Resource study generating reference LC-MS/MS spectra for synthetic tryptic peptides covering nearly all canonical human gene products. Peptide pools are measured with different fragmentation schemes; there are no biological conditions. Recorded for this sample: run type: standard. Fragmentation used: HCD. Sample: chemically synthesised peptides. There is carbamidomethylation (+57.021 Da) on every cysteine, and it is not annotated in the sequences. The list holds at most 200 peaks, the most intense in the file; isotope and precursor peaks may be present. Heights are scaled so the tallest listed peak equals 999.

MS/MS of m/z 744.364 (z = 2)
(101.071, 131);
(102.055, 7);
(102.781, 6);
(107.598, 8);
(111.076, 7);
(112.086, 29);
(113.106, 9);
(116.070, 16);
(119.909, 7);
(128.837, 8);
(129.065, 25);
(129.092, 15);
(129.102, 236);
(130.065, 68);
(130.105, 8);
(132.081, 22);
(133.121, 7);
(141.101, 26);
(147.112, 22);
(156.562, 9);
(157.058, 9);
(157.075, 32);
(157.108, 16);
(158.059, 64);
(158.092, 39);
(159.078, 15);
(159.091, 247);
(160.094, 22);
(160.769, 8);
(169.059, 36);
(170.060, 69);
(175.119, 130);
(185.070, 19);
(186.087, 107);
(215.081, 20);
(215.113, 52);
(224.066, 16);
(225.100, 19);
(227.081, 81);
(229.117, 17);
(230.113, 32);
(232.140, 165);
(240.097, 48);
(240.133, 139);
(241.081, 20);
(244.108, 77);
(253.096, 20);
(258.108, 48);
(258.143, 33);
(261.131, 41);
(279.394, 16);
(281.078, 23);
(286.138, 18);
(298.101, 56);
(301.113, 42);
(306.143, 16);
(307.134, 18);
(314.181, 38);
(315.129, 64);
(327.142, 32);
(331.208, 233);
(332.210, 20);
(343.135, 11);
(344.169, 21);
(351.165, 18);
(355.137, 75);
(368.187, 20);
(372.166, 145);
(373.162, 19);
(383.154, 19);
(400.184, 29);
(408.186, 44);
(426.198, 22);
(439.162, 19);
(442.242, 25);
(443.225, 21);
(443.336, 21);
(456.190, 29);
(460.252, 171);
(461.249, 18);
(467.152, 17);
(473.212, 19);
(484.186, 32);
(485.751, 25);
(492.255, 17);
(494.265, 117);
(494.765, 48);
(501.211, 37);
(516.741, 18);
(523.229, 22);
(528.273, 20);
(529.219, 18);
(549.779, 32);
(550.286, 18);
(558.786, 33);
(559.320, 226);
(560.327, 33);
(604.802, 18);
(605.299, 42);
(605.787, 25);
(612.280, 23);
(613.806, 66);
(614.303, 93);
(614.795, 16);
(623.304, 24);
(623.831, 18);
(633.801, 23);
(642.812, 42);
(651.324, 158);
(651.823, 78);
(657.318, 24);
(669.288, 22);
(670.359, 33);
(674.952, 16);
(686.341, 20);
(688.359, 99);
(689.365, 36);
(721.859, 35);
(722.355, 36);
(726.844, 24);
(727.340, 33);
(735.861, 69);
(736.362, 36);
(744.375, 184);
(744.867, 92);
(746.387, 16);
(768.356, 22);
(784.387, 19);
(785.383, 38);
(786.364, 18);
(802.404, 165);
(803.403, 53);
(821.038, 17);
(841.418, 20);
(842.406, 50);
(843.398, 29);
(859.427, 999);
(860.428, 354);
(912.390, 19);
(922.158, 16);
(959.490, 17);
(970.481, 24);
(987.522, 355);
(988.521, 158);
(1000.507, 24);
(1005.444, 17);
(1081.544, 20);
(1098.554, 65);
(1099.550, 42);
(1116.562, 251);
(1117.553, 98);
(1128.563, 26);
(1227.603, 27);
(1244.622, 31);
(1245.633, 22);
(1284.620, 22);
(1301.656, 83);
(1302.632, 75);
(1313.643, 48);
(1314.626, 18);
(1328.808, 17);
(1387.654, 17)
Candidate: WGQEKGNEVEVGR, probability 99%
Monoisotopic mass: 1486.7165 Da; Matched intensity: 69%; Order not fixed by the main ion series: none
Fragment ions: 175.119 is y1; 232.140 is y2; 331.208 is y3; 460.252 is y4; 559.320 is y5; 688.359 is y6; 802.404 is y7; 859.427 is y8; 987.522 is y9; 494.265 is y9(2+); 1116.562 is y10; 558.786 is y10(2+); 1244.622 is y11; 1301.656 is y12; 651.324 is y12(2+); 244.108 is b2; 372.166 is b3; 501.211 is b4; 157.108 is y1-18; 158.092 is y1-17; 215.113 is y2-17; 314.181 is y3-17; 442.242 is y4-18; 443.225 is y4-17; 784.387 is y7-18; 785.383 is y7-17; 841.418 is y8-18; 842.406 is y8-17; 485.751 is y9-17(2+); 1098.554 is y10-18; 549.779 is y10-18(2+); 1227.603 is y11-17; 613.806 is y11-18(2+); 614.303 is y11-17(2+); 1284.620 is y12-17; 642.812 is y12-17(2+); 355.137 is b3-17; 484.186 is b4-17; 612.280 is b5-17; 912.390 is b8-17; 344.169 is a3; 473.212 is a4; 186.087 is GQ internal; 229.117 is EV internal; 230.113 is QE-28 internal; 240.097 is QE-18 internal; 240.133 is EK-18 internal; 258.108 is QE internal; 258.143 is EK internal; 286.138 is EVG internal; 301.113 is GNE internal; 315.129 is GQE internal; 400.184 is GNEV internal; 101.071 is imm(Q); 102.055 is imm(E); 112.086 is imm(R-17); 159.091 is imm(W); 160.094 is imm(W) isotope; 332.210 is y3 isotope; 494.765 is y9(2+) isotope; 550.286 is y10-18(2+) isotope; 560.327 is y5 isotope; 651.823 is y12(2+) isotope; 689.365 is y6 isotope; 803.403 is y7 isotope; 860.428 is y8 isotope; 988.521 is y9 isotope; 1099.550 is y10-18 isotope; 1245.633 is y11 isotope